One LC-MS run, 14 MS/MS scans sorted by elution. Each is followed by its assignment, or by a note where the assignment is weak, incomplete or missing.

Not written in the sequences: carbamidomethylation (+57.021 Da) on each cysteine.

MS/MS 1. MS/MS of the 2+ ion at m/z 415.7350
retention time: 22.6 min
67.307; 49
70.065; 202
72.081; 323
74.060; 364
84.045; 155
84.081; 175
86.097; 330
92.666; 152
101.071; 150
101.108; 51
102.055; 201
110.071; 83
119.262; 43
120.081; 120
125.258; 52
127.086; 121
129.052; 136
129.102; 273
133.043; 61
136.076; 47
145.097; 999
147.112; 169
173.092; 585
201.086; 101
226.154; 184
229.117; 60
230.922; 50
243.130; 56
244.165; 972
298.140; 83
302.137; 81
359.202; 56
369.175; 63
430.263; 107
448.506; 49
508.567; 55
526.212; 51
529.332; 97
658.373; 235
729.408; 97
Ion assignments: 147.11 (y1), 244.17 (y2), 430.26 (y4), 529.33 (y5), 658.37 (y6), 729.41 (y7), 173.09 (b2), 302.14 (b3), 129.10 (y1-18), 226.15 (y2-18), 74.06 (a1), 145.10 (a2), 201.09 (int. AE), 229.12 (int. EV), 70.07 (imm(P)), 72.08 (imm(V)), 84.05 (imm(E-18)), 84.08 (imm(K-17)), 101.11 (imm(K)), 102.06 (imm(E))
Peptide candidates:
* TAEVSVPK	confident

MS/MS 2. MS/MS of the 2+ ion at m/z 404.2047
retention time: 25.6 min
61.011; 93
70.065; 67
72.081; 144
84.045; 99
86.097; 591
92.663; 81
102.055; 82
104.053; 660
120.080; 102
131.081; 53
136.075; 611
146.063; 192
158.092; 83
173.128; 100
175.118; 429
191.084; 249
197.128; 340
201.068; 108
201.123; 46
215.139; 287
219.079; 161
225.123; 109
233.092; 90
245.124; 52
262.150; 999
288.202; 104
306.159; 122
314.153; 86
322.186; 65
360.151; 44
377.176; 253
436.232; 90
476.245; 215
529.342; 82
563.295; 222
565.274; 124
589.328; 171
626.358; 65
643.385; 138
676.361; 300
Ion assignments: 175.12 (y1), 262.15 (y2), 377.18 (y3), 476.25 (y4), 589.33 (y5), 676.36 (y6), 219.08 (b2), 158.09 (y1-17), 245.12 (y2-17), 360.15 (y3-17), 201.07 (b2-18), 314.15 (b3-18), 191.08 (a2), 173.13 (int. SL-28), 201.12 (int. SL), 72.08 (imm(V)), 86.10 (imm(L/I)), 104.05 (imm(M))
Peptide candidates:
* MSLVN[Deamidated]SR	confident

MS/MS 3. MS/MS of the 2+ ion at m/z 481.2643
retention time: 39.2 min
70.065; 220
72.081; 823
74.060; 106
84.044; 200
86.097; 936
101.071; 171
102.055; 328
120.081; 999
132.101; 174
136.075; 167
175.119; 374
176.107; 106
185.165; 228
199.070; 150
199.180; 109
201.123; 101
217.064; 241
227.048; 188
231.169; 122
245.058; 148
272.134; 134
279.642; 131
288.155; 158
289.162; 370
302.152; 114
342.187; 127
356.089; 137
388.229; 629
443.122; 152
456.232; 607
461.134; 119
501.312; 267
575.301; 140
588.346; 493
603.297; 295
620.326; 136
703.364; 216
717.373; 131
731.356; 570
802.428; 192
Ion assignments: 132.10 (y1), 231.17 (y2), 342.19 (b3), 456.23 (b4), 603.30 (b5), 302.15 (b5^2), 731.36 (b6), 575.30 (a5), 703.36 (a6), 72.08 (imm(V)), 84.04 (imm(Q-17)), 86.10 (imm(L/I)), 101.07 (imm(Q)), 120.08 (imm(F))
Peptide candidates:
* RGQNFQVL	fairly confident

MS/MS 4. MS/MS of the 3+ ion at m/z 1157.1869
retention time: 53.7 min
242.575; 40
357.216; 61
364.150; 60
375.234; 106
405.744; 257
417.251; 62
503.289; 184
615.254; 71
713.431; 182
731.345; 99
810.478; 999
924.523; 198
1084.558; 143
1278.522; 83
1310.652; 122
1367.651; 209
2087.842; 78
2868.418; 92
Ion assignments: 713.43 (y7), 357.22 (y7^2), 810.48 (y8), 405.74 (y8^2), 924.52 (y9)
Peptide candidates:
* TCQVNGRWSGQTAICDN[Deamidated]GAGYCSNPGIPIGTR isolated at M+1	doubtful
* TCQVN[Deamidated]GRWSGQTAICDNGAGYCSNPGIPIGTR isolated at M+1	doubtful

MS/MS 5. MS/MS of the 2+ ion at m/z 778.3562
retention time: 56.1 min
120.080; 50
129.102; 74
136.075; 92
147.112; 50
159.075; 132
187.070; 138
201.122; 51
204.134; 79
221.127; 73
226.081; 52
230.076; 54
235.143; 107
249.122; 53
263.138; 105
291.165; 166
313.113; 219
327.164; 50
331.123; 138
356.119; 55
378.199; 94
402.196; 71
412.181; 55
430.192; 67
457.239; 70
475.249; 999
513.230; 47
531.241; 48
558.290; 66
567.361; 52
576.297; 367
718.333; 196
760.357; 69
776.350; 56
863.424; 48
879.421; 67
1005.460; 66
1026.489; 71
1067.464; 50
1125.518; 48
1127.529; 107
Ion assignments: none
Peptide candidates: none found

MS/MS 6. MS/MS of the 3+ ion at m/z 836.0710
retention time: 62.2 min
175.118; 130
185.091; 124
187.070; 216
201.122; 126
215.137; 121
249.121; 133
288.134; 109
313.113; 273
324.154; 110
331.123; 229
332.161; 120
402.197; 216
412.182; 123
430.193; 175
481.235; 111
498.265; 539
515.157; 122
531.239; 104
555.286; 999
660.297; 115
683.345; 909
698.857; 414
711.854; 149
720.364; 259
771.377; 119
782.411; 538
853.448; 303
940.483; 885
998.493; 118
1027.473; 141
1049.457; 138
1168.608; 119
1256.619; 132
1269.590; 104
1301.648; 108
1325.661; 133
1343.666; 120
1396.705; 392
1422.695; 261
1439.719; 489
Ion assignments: none
Peptide candidates: no confident match

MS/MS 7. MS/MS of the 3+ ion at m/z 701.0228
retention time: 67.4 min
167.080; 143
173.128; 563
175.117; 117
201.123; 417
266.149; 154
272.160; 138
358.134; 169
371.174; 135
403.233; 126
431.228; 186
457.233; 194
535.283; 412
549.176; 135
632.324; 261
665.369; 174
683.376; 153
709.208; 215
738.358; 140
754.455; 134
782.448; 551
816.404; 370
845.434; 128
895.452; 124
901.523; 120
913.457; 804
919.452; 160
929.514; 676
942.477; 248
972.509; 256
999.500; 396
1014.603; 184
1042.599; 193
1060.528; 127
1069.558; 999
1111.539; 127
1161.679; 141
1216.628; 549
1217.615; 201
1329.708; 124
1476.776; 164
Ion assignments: 632.32 (y5), 845.43 (y7), 942.48 (y8), 999.50 (y9), 358.13 (b3)
Peptide candidates:
* NN[Deamidated]QLVAGYLQGPNVNLEEK	tentative
* N[Deamidated]NQLVAGYLQGPNVNLEEK	doubtful
* NNQ[Deamidated]LVAGYLQGPNVNLEEK	doubtful

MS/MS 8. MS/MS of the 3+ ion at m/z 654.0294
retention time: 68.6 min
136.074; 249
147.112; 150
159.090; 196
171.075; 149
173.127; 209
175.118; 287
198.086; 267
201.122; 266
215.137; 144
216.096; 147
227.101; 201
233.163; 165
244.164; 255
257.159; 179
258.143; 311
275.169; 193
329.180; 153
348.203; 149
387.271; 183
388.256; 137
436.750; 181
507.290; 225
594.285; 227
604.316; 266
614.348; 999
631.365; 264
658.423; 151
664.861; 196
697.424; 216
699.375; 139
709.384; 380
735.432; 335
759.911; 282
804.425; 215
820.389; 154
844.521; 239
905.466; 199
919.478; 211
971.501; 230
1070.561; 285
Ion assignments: 147.11 (y1), 275.17 (y2), 388.26 (y3), 614.35 (y5), 971.50 (y8), 1070.56 (y9), 604.32 (y10^2), 709.38 (y12^2), 759.91 (y13^2), 216.10 (b2), 329.18 (b3), 257.16 (y2-18), 258.14 (y2-17), 198.09 (b2-18), 735.43 (b7-18), 436.75 (b8-18^2), 664.86 (b12-18^2), 173.13 (int. SL-28), 201.12 (int. SL), 215.14 (int. LT), 227.10 (int. PE), 348.20 (int. PLH)
Peptide candidates:
* QSLLTPLHVEIDPEIQK	confident

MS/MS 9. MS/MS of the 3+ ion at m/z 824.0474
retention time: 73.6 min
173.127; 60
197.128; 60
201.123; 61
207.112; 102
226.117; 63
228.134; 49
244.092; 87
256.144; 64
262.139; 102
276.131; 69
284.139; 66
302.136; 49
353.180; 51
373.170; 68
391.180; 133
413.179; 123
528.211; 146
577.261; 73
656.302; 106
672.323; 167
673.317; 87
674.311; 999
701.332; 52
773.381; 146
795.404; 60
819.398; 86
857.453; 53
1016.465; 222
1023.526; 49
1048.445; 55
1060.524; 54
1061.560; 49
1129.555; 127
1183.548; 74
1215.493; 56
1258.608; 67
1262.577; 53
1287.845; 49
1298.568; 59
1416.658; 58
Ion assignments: 262.14 (y2), 391.18 (y3), 577.26 (y4), 674.31 (y5), 773.38 (y6), 1016.47 (y8), 1129.56 (y9), 672.32 (b5), 373.17 (y3-18), 656.30 (y5-18), 1048.45 (b8-18), 197.13 (int. VP), 228.13 (int. IN), 244.09 (int. NE), 256.14 (int. PW-28), 276.13 (int. FQ), 284.14 (int. PW), 413.18 (int. PWE), 528.21 (int. PWED)
Peptide candidates:
* LK[Carbamyl]EEEFCSFQINEVPWEDK	tentative
* [Carbamyl]-LKEEEFCSFQINEVPWEDK	doubtful

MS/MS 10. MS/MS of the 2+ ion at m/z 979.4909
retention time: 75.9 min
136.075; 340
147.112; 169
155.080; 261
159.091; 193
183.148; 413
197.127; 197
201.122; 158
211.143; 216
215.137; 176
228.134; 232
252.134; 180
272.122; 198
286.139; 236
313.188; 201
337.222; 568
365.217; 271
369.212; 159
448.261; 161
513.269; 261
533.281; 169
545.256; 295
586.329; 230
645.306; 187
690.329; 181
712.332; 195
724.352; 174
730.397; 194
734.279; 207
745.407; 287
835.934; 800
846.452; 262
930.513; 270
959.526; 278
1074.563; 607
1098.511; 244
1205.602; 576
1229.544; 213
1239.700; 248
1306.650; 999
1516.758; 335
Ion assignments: 147.11 (y1), 745.41 (y7), 846.45 (y8), 1074.56 (y10), 1205.60 (y11), 1306.65 (y12), 835.93 (y16^2), 252.13 (int. PGP), 286.14 (int. GDL), 365.22 (int. PGPI), 369.21 (int. GPIT)
Peptide candidates:
* ESAPGPITMDLTGDLEALK	fairly confident

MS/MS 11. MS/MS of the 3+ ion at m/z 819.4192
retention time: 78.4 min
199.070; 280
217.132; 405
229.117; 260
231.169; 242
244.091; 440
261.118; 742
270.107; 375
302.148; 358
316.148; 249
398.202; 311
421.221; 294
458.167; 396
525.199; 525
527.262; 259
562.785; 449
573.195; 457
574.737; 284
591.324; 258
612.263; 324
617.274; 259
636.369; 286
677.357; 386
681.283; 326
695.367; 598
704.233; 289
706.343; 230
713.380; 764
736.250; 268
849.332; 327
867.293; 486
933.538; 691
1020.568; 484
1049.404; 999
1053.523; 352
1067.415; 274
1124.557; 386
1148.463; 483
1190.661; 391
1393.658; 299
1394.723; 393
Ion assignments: 231.17 (y2), 398.20 (b5), 713.38 (b8), 1053.52 (b12), 1124.56 (b13), 695.37 (b8-18), 1393.66 (b16-18)
Peptide candidates:
* TGPAATTLPDGAAAESLVESSEVAVI	tentative

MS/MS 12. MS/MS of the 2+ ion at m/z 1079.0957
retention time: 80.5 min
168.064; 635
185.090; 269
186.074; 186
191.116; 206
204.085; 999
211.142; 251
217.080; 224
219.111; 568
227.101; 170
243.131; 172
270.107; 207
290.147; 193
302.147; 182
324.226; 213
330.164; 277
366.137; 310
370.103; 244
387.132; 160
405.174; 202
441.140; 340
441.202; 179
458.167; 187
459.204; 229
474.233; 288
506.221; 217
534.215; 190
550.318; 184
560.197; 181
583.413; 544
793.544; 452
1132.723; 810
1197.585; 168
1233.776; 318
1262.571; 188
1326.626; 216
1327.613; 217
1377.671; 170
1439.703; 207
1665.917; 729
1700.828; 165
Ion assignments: 583.41 (y5), 793.54 (y7), 1132.72 (y10), 1233.78 (y11), 1665.92 (y15), 219.11 (b2), 290.15 (b3), 474.23 (b5-18), 191.12 (a2), 270.11 (int. PDG), 324.23 (int. LPL), 534.22 (int. PDGYT), 550.32 (int. PELPL)
Peptide candidates:
* AFATTPDGYTPELPLPLIIK	fairly confident

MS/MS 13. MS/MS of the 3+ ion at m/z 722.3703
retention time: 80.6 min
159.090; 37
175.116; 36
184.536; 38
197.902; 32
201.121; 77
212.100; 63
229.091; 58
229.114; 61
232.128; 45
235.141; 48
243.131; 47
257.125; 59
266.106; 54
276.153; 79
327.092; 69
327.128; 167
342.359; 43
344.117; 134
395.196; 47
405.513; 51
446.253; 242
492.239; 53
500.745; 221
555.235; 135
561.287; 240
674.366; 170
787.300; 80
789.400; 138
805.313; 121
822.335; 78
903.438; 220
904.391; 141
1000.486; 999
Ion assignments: 276.15 (y2), 446.25 (y4), 561.29 (y5), 674.37 (y6), 789.40 (y7), 395.20 (y7^2), 903.44 (y8), 1000.49 (y9), 500.75 (y9^2), 229.09 (b2), 344.12 (b3), 492.24 (y9-17^2), 327.09 (b3-17), 201.12 (int. LS), 212.10 (int. PN), 229.11 (int. DL), 243.13 (int. LE), 327.13 (int. PND), 555.24 (int. PNDID)
Peptide candidates:
* NNDLSM[Oxidation]FVLLPNDIDGLEK isolated at M+2	fairly confident

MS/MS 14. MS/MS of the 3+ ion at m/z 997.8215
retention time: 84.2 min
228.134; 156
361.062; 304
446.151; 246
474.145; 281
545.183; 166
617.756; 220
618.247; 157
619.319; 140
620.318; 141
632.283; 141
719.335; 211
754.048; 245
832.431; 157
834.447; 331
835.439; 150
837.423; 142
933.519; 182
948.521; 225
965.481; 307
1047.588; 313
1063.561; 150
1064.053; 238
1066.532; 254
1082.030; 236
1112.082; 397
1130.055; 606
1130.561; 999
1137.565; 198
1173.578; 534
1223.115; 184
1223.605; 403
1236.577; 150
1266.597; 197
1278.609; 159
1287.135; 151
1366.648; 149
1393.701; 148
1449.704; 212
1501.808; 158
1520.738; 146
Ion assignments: 1173.58 (y8), 1082.03 (y17^2), 1130.56 (y18^2), 1223.61 (y20^2), 1520.74 (y11-18), 1278.61 (y21-18^2), 1266.60 (b13-17)
Peptide candidates:
* GFGGVQVSPPNENVAIHN[Deamidated]PFRPWWER	doubtful
* GFGGVQVSPPN[Deamidated]ENVAIHNPFRPWWER	doubtful
* GFGGVQVSPPNEN[Deamidated]VAIHNPFRPWWER	doubtful

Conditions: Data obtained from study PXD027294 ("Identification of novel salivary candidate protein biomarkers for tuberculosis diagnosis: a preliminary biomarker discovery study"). This one is from Homo sapiens. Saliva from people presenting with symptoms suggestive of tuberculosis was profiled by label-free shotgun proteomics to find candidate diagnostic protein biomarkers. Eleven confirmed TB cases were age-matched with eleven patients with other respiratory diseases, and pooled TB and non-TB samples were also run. The protein sample was treated with trypsin for digestion. Acquisition details: instrument Q Exactive, fragmentation HCD.